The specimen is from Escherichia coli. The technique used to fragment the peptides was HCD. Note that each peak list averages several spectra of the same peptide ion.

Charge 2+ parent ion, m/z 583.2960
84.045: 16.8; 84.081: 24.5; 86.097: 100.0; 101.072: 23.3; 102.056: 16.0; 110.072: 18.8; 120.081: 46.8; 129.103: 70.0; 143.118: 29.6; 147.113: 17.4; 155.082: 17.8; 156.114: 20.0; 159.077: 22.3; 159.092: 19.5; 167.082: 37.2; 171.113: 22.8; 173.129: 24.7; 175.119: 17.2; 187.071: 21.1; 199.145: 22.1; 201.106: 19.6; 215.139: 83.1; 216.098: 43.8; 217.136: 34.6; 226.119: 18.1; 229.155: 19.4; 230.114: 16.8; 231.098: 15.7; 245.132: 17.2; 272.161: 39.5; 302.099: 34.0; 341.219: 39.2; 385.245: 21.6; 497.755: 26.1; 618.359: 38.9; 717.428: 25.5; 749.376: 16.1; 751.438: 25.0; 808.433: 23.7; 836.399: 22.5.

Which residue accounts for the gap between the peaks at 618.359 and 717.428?
For a gap of 99.069, the match is valine (V), with residue mass 99.068.

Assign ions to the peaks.
175.119 is y1 +R, 618.359 is y5, 717.428 is y6 +V, 187.071 is b2 +DA, 302.099 is b3 +D, 159.077 is a2, 84.045 is immonium Q-NH3, 86.097 is immonium L/I, 101.072 is immonium Q, 120.081 is immonium F

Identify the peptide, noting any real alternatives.
  DADFVTTQLR (confidence 99%)